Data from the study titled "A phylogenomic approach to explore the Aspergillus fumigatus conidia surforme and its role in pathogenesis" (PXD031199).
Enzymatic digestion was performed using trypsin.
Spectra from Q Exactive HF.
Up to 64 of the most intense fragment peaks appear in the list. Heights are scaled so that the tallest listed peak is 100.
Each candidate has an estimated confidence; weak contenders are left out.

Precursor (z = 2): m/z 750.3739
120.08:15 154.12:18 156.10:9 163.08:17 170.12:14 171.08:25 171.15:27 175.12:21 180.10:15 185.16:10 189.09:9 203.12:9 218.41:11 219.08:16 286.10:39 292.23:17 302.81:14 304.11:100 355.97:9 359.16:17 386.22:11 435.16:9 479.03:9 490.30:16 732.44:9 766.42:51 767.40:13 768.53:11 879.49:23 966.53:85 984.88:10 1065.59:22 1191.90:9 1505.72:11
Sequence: TSDMVSLFETTIR
Conf.: near certain
PTMs: none
Chemical formula: C64H106N16O23S
Calculated monoisotopic mass: 1498.7337 Da
Intensity explained: 59%
Neutral mass: 1498.733 Da
Ion assignments: y1 +R = 175.12, y4 +TTI = 490.30, y6 +FE = 766.42, y7 +L = 879.49, y8 +S = 966.53, y9 +V = 1065.59, b2 +TS = 189.09, b3 +D = 304.11, b4 +M = 435.16, b2-18 = 171.08, b3-18 = 286.10, immonium F = 120.08